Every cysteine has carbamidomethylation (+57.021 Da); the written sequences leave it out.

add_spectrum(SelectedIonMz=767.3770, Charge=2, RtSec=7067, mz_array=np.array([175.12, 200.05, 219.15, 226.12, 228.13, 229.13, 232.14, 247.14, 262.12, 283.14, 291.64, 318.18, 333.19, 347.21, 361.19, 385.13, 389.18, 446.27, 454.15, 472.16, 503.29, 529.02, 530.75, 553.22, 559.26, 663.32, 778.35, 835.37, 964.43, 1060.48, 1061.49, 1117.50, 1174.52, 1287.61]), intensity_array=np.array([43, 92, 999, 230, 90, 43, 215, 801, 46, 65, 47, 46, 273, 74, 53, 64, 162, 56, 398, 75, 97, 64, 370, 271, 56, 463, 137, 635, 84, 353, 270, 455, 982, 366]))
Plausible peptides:
  FVIGGPQGDCGLTGR, very strong
Modified residues: only the fixed ones
Chemical formula: C65H104N20O21S
Precursor mass error: -0.7 ppm
Explained intensity: 79%
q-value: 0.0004
Peak assignments:
175.12	y1
232.14	y2
333.19	y3
446.27	y4
503.29	y5
663.32	y6
778.35	y7
835.37	y8
1060.48	y10
530.75	y10++
1117.50	y11
559.26	y11++
1174.52	y12
1287.61	y13
247.14	b2
229.13	b2-H2O
219.15	a2
226.12	int. PQ
228.13	int. IGG
283.14	int. GPQ

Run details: Recorded for this sample: organism: Trichodesmium; material: colonies of mixed morphology; setting: open ocean surface, subtropical Atlantic; extract: SDS protein extract, tryptic digest. Proteolysis: trypsin. Which instrument? Q Exactive HF.